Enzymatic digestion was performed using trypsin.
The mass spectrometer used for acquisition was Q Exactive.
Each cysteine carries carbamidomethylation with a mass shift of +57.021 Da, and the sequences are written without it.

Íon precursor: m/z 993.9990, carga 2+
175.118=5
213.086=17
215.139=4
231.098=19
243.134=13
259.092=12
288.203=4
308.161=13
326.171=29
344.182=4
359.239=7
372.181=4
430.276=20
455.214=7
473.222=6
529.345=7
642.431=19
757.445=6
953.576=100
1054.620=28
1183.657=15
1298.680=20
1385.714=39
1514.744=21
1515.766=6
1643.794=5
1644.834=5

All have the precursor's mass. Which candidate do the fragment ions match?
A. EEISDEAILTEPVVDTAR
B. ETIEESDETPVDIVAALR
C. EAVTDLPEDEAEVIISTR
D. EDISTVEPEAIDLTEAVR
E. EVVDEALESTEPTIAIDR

(B)

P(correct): 0.99
Ions assigned:
175.118  y1
288.203  y2
359.239  y3
430.276  y4
529.345  y5
642.431  y6
757.445  y7
953.576  y9
1054.620  y10
1183.657  y11
1298.680  y12
1385.714  y13
1514.744  y14
1643.794  y15
231.098  b2
344.182  b3
473.222  b4
213.086  b2-18
326.171  b3-18
455.214  b4-18
215.139  internal-TI
243.134  internal-IE
259.092  internal-EE